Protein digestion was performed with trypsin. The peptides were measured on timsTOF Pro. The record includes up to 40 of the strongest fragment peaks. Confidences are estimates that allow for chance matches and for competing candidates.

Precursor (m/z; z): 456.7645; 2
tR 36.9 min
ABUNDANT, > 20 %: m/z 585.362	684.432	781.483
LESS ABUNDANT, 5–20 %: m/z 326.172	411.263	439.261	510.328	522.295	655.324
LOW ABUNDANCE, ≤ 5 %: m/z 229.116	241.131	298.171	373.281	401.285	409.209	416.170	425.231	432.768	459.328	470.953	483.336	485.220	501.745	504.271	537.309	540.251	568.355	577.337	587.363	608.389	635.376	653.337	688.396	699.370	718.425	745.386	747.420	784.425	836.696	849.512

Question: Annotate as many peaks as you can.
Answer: y3 +IIK = 373.281 | y5 +PD = 585.362 | y6 +V = 684.432 | y7 +P = 781.483 | b5 = 540.251 | b6 +I = 653.337 | PDI internal = 326.172 | PVPD internal = 409.209 | PVPDI internal = 522.295 | PVPDII internal = 635.376

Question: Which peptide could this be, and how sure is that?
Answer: MPVPDIIK
Confidence: 99%
Other candidates: n/a

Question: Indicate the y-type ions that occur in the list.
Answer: y3, y5, y6 and y7.

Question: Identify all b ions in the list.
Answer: b5 and b6.